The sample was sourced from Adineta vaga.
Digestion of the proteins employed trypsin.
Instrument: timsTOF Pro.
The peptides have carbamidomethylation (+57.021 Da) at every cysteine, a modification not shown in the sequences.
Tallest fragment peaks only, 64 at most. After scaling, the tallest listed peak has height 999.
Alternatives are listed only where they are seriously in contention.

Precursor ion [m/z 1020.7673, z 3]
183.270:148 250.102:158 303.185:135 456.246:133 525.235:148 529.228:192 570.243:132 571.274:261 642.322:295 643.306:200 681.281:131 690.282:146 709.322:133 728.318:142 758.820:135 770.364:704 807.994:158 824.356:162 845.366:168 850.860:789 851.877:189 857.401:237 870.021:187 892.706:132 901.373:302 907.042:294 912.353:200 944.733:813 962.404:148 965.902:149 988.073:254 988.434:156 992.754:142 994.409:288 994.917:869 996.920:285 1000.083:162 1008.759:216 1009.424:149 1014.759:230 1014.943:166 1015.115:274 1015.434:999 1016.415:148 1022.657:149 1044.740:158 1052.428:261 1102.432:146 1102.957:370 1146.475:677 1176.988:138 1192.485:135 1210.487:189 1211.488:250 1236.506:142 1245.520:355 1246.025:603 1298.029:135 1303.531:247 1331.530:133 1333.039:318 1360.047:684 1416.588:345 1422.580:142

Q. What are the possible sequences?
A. VEIGGDAQSTDGTEPSHMHTADDENYQR [high]

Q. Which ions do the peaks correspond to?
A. 944.73 is y(26)+++, 850.86 is y(14)++, 770.36 is b(8), 1360.05 is y(25)++, 1246.03 is y(22)++ isotope, 1245.52 is y(22)++, 1416.59 is y(26)++, 642.32 is b(7), 994.41 is y(17)++, 571.27 is b(6), 857.40 is b(9), 1014.76 is p-H2O+++, 824.36 is y(6), 965.90 is y(16)++, 690.28 is y(11)++, 1102.43 is y(19)++, 1236.51 is y(22)-H2O++, 758.82 is y(12)++, 1298.03 is b(25)++, 456.25 is b(5), 709.32 is y(5), 1331.53 is y(24)++, 681.28 is y(11)-H2O++